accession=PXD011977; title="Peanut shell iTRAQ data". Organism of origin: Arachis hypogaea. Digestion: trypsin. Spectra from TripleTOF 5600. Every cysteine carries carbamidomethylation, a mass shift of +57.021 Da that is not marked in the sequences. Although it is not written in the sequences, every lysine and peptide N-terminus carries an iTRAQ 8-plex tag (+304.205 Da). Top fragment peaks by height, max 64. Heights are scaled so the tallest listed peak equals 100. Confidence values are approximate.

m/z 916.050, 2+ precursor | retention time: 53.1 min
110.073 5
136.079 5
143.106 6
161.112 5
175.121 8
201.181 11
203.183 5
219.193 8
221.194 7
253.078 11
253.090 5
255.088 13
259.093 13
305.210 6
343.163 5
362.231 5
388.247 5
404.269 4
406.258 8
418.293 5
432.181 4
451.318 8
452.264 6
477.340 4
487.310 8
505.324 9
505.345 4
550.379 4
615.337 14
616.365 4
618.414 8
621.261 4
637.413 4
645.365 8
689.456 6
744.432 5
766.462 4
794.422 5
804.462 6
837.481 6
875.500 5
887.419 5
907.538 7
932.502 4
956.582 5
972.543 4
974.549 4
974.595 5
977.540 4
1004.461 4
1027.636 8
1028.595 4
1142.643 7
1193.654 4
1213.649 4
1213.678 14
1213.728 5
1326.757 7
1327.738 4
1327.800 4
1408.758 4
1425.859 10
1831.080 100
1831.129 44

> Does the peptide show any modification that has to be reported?
No, none to report.

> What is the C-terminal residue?
Arginine, symbol R.

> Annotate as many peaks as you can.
{"175.121": "y(1)", "645.365": "y(7)", "744.432": "y(8)", "956.582": "y(10)", "1027.636": "y(11)", "1142.643": "y(12)", "1213.678": "y(13)", "1326.757": "y(14)", "1425.859": "y(15)", "406.258": "b(1)", "505.324": "b(2)", "618.414": "b(3)", "689.456": "b(4)", "804.462": "b(5)", "875.500": "b(6)", "974.595": "b(7)", "487.310": "b(2)-H2O", "477.340": "a(2)", "907.538": "precursor-NH3++", "1831.080": "precursor", "305.210": "tag ion"}

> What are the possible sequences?
TVLADAVIVATGAVAR
P(correct): 0.99
Lower-ranked matches: none close